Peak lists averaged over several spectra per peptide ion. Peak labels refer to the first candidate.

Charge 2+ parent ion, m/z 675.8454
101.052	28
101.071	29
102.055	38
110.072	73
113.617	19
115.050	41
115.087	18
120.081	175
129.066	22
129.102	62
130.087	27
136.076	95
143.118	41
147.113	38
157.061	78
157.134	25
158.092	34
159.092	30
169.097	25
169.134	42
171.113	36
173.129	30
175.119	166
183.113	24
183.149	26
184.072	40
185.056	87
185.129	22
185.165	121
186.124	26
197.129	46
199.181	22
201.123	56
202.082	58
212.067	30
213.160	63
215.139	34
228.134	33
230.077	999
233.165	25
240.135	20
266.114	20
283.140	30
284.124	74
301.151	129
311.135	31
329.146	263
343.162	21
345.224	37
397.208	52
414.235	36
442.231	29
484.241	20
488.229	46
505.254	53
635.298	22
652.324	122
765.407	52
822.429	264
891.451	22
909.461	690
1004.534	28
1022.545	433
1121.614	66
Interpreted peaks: y1 +R 175.119, y3 +GL 345.224, y4 +C(cam) 505.254, y5 +F 652.324, y6 +L 765.407, y7 +G 822.429, y8 +S 909.461, y9 +L 1022.545, y10 +V 1121.614, b2 +NN(deam) 230.077, b3 +V 329.146, b4 +L 442.231, y1-NH3 158.092, y4-NH3 488.229, y5-NH3 635.298, y8-H2O 891.451, y9-H2O 1004.534, b2-H2O 212.067, b3-H2O 311.135, a2 202.082, a3 301.151, a4 414.235, GL-CO internal 143.118, GL internal 171.113, LS-CO internal 173.129, LS-H2O internal 183.113, VL-CO internal 185.165, LS internal 201.123, VL internal 213.160, imm F 120.081
Rank 1: NN(deam)VLSGLFC(cam)GLR, leaning or N(deam)NVLSGLFC(cam)GLR, doubtful
Source protein: Malate synthase G (glcB, P37330)
Location: 488-499
Taxon: Escherichia coli

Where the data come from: The sample under study is from Escherichia coli. Fragmentation was carried out by HCD.